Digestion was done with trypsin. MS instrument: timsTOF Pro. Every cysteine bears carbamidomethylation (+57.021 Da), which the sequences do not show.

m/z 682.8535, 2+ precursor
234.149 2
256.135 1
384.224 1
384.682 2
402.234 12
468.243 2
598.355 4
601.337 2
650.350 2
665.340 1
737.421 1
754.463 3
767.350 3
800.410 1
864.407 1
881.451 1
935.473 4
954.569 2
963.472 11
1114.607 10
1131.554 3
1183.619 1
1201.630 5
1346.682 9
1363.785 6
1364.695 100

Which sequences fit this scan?
1) YSCTVRPVPASK (99%)

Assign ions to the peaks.
y2 234.149, y4 402.234, y6 598.355, y7 754.463, y9 954.569, y10 1114.607, y11 1201.630, b6 767.350, b7 864.407, b8 963.472, b10 1131.554, y4-H2O 384.224, y7-NH3 737.421, y11-H2O 1183.619, a8 935.473, precursor 1364.695

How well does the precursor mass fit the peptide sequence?
A theoretical m/z of 682.8532 puts the error at +0.5 ppm.

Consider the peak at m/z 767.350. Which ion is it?
The annotation at m/z 767.350 is b6, which stands for the first 6 residues (YSCTVR), charge 1+.

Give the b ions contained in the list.
b6, b7, b8 and b10.

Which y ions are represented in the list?
y2, y4, y6, y7, y9, y10 and y11.